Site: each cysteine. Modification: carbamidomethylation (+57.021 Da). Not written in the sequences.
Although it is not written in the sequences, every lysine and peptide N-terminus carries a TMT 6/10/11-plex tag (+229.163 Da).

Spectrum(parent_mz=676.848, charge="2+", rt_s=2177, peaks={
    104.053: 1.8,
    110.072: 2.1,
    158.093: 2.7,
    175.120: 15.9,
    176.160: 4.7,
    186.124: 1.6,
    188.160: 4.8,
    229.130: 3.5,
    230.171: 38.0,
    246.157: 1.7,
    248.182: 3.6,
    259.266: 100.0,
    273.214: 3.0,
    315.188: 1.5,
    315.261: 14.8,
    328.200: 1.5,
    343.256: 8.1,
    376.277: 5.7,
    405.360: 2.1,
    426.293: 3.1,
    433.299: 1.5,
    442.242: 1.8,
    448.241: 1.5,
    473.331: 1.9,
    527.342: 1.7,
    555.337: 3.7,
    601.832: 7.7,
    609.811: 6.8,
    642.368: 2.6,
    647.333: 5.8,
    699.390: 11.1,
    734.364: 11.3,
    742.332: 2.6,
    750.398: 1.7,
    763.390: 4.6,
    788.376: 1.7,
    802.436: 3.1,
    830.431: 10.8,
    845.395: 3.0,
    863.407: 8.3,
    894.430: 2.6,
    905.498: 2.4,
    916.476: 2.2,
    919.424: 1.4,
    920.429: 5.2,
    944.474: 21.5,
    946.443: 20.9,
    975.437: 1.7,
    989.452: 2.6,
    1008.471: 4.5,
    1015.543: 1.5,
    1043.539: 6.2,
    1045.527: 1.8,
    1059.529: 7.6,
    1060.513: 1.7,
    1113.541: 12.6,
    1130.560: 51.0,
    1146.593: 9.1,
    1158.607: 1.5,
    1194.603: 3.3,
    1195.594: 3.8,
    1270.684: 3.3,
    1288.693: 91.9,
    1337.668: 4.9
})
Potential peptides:
#1 LM[+15.9949]ESGMNVAR (almost certain, 99%)
Molecular formula: C52[13C]4H98N15[15N]O18S2; Calculated mass: 1351.6791 Da; Backbone bonds with an ion: 9 of 9; From protein: Pyruvate kinase (pyk, P80885); Position in protein: 23-32; Measured neutral mass: 1351.681 Da; Residues whose order the peaks leave open: none
Peaks accounted for:
ion	m/z
y1	175.120
y2	246.157
y6	647.333
y7	734.364
y8	863.407
b1	343.256
b5	763.390
b6	894.430
b7	1008.471
y1-NH3	158.093
y2-NH3	229.130
y3-NH3	328.200
y4-NH3	442.242
y8-H2O	845.395
y9-CH4SO	946.443
b2-CH4SO	426.293
b3-CH4SO	555.337
b4-CH4SO	642.368
b5-CH4SO	699.390
b6-CH4SO	830.431
b7-CH4SO	944.474
b8-CH4SO	1043.539
a1	315.261
immonium M	104.053
cleaved tag	230.171

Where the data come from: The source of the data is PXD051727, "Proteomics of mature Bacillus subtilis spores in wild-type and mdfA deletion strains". Species: Bacillus subtilis PY79. Sample conditions: strain: PY79; material: mature spores; extract: high pH reversed-phase peptide fraction; fraction: 3. The peptides come from proteins digested with trypsin. The experiment used Orbitrap Fusion as its mass spectrometer.